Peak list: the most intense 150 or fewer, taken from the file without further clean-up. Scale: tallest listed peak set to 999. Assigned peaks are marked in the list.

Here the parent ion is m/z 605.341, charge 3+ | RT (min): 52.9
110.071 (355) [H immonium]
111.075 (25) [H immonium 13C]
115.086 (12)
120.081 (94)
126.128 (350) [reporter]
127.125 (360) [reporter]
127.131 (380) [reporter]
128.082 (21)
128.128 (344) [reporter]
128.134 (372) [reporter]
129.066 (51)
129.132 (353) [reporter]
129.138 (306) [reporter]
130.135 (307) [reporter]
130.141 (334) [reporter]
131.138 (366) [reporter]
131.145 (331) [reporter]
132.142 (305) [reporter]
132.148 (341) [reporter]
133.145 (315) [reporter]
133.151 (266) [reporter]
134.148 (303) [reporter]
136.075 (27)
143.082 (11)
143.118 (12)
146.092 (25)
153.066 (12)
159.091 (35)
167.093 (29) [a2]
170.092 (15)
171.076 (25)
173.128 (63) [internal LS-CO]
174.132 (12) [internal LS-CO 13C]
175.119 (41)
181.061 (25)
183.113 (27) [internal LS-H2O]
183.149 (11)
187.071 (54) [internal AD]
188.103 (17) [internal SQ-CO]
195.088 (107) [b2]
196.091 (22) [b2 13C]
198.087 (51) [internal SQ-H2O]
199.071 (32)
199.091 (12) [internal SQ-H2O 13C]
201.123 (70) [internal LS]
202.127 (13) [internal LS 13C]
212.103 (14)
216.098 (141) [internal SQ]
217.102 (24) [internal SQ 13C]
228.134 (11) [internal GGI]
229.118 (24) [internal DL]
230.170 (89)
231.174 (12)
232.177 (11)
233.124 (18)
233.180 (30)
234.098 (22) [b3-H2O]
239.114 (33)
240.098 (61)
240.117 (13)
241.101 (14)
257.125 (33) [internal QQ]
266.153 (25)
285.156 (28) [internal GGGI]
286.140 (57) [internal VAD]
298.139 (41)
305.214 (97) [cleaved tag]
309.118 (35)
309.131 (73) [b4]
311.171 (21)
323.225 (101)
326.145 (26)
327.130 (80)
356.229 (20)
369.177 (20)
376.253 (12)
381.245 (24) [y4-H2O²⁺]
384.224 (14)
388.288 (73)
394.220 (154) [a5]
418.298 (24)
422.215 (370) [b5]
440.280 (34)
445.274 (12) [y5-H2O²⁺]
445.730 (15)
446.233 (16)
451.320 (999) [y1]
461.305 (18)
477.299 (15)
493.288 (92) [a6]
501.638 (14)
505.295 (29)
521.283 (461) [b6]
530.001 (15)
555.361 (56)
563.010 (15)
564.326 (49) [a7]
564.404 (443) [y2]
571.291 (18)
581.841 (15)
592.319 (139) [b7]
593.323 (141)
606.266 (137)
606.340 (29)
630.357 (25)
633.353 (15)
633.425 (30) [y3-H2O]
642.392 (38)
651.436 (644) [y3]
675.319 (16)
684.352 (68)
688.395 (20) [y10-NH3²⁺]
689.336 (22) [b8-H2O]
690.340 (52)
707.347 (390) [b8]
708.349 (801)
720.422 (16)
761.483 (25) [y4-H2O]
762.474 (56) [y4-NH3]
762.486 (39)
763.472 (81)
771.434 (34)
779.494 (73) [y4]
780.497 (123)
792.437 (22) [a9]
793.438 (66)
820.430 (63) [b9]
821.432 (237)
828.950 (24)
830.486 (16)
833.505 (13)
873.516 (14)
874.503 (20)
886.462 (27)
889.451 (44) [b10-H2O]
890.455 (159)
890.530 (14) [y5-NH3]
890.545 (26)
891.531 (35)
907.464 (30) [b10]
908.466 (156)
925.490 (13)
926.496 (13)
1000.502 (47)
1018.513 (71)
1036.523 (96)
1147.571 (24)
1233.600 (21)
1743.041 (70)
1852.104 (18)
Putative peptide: HGGGIVADLSQQSLK[+304.2071] (0.99)
Modifications: a TMTpro tag on K15
Molecular formula: C72[13C]7H133N21[15N]2O25
Monoisotopic mass: 1813.0019 Da
Intensity explained: 72%
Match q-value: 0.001
Observed mass: 1813.001 Da

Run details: The sample material stems from Rattus norvegicus. Sample conditions: material: hippocampus; time: young adult (8 weeks old at start); tmt mix: ethanol gavage and water gavage rats; fraction: 21. Cleaved with trypsin. Instrument | Q Exactive HF.